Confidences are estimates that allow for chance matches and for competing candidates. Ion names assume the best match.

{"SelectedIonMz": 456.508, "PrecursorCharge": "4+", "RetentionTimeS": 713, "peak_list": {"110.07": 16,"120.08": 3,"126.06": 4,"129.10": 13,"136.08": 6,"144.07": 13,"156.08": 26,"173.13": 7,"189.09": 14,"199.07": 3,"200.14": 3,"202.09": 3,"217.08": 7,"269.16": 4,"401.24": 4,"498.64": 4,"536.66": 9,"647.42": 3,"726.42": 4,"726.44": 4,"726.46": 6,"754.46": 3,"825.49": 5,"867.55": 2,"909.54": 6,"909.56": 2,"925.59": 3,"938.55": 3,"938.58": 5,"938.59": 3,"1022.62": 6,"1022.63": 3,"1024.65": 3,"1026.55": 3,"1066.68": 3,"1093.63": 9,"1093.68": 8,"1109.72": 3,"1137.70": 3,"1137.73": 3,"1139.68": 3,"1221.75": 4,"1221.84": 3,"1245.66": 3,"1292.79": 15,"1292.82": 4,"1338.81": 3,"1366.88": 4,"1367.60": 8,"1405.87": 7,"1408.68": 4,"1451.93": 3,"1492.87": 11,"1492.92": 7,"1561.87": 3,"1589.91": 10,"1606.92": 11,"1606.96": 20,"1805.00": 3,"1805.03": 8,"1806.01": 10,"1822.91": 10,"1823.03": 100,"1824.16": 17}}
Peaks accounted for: {"y1": 156.08, "y2": 269.16, "y8": 909.54, "y9": 1022.62, "y10": 1093.63, "y11": 1221.75, "y12": 1292.79, "y13": 1405.87, "y14": 1492.87, "y15": 1606.92, "b2": 217.08, "y15-NH3": 1589.91, "b2-H2O": 199.07, "b16-H2O++": 825.49, "a2": 189.09, "parent": 1823.03, "H immonium": 110.07}
Interpretation: DTNSIAKAIKARGEVIH (firm)
Modifications: none
Calculated monoisotopic mass: 1822.0061 Da
Backbone bonds with an ion: 10 of 16
Source protein: Syntaxin-11 (STX11, O75558)
Species: Homo sapiens
Order not shown by the fragments: D1-T2, K10-V15

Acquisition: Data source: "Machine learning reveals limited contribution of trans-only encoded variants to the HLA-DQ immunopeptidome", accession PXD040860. Species sampled: Homo sapiens. Sample details: run type: fraction series; strain: IHW09072; material: HLA-homozygous B lymphoblastoid cells; medium: RPMI with 15% fetal bovine serum and sodium pyruvate; extract: HLA-DQ-bound peptides (SPVL3 antibody affinity eluate); fraction: RP-HPLC fraction 20. These peptides were analyzed without prior protease digestion. Analysis was carried out on TripleTOF 5600.